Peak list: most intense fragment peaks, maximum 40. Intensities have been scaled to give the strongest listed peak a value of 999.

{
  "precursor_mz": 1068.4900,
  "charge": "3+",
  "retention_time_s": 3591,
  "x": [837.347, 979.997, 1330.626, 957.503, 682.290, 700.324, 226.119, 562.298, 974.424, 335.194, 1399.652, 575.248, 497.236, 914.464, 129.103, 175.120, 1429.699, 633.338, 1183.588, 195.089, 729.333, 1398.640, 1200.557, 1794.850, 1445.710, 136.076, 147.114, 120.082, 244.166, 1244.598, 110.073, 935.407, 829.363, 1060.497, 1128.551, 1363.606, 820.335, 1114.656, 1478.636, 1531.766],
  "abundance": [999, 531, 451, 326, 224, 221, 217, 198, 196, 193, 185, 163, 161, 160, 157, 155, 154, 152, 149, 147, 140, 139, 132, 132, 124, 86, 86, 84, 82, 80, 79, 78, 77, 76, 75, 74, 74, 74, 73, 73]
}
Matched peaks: y1 at 147.11, y3 at 335.19, y8 at 914.46, y10 at 1128.55, y12 at 1330.63, y13 at 1429.70, y1-H2O at 129.10, Imm-F at 120.08
Ranking:
#1 (+42.01)-FGNSEFDPPGPNVATTTVSDDVSMTFITSK | 60%
#2 something unlisted | 40%
Precursor neutral mass: 3202.448 Da

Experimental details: Species sampled: Homo sapiens. Digestion of the proteins employed trypsin. Tandem mass spectra were obtained by HCD.